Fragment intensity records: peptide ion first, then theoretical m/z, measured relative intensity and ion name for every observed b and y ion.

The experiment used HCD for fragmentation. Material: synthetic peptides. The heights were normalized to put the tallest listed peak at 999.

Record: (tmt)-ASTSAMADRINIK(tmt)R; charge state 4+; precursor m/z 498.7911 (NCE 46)
175.119 / 999 y1, 266.692 / 30 y2 2+, 301.207 / 500 b1, 323.234 / 30 y3 2+, 343.568 / 200 y6 3+, 380.256 / 70 y4 2+, 381.910 / 20 y7 3+, 388.239 / 509 b2, 405.589 / 20 y8 3+, 436.798 / 230 y5 2+
449.269 / 30 y9 3+, 472.948 / 20 y10 3+, 489.287 / 490 b3, 501.959 / 20 y11 3+, 514.848 / 180 y6 2+, 532.377 / 20 y2, 535.642 / 20 y12 3+, 560.785 / 60 b9 2+, 564.652 / 60 y13 3+, 572.362 / 30 y7 2+
576.319 / 679 b4, 606.682 / 60 b13 3+, 607.880 / 60 y8 2+, 647.356 / 430 b5, 673.400 / 50 y9 2+, 674.348 / 80 b11 2+, 708.919 / 40 y10 2+, 730.890 / 20 b12 2+, 752.435 / 70 y11 2+, 759.504 / 20 y4
778.397 / 80 b6, 802.959 / 40 y12 2+, 846.475 / 70 y13 2+, 849.434 / 20 b7, 872.588 / 30 y5, 964.461 / 60 b8

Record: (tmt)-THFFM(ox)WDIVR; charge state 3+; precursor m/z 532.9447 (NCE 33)
175.119 / 170 y1, 234.642 / 170 b2 2+, 274.187 / 60 y2, 308.176 / 579 b3 2+, 331.218 / 90 b1, 344.692 / 10 y5 2+, 381.710 / 380 b4 2+, 387.271 / 250 y3, 418.210 / 40 y6 2+, 455.228 / 360 b5 2+
468.277 / 999 b2, 491.744 / 50 y7 2+, 502.298 / 330 y4, 548.268 / 20 b6 2+, 565.279 / 20 y8 2+, 605.781 / 130 b7 2+, 615.345 / 270 b3, 662.323 / 20 b8 2+, 688.378 / 480 y5, 762.414 / 60 b4
835.413 / 150 y6, 909.449 / 20 b5, 982.482 / 60 y7

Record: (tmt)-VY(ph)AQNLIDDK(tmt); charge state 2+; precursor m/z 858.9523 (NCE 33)
329.239 / 330 b1, 376.276 / 999 y1, 491.303 / 729 y2, 572.268 / 180 b2, 606.330 / 330 y3, 643.305 / 130 b3, 719.414 / 200 y4, 771.364 / 180 b4, 832.498 / 120 y5, 885.407 / 170 b5
946.541 / 120 y6, 998.491 / 190 b6, 1074.599 / 50 y7, 1111.575 / 140 b7, 1145.636 / 90 y8, 1226.602 / 300 b8, 1341.629 / 280 b9, 1388.666 / 130 y9